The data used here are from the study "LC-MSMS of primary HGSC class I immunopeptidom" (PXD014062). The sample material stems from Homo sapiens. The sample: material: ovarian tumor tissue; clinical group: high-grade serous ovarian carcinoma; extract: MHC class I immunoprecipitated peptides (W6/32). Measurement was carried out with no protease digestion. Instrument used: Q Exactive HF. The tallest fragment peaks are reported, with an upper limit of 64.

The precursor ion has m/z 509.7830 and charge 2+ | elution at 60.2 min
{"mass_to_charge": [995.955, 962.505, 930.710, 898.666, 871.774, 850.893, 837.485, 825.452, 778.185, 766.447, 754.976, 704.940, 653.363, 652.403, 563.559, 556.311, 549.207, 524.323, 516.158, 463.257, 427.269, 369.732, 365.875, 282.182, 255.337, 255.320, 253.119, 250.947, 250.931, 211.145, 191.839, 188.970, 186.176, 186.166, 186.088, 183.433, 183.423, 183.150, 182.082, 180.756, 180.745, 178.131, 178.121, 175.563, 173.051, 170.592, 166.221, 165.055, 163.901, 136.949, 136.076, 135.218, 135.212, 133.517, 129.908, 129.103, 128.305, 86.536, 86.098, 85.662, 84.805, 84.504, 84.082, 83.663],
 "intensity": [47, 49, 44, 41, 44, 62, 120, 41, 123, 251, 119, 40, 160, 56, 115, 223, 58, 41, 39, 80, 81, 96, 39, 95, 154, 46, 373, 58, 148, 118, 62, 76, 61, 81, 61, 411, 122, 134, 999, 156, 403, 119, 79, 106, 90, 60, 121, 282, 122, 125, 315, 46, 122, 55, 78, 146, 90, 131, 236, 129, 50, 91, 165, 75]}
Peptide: GQKLEPLAY [very high]
Mods: none | Formula: C47H75N11O14 | Calculated monoisotopic mass: 1017.5495 Da | Mass error: +1.9 ppm | Explained intensity: 38% | Bond coverage: 6 of 8 | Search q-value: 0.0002 | Protein: Class E basic helix-loop-helix protein 41 (BHLHE41, Q9C0J9) | Residues: 208-216 | Species: Homo sapiens | Measured neutral mass: 1017.551 Da | Order not fixed by the main ion series: G1-Q2, K3-L4
Ions assigned: y1 (182.082) | y2 (253.119) | y4 (463.257) | b2 (186.088) | b4 (427.269) | b5 (556.311) | b6 (653.363) | b7 (766.447) | b8 (837.485) | internal PLA (282.182) | immonium K-NH3 (84.082) | immonium L/I (86.098) | immonium Y (136.076)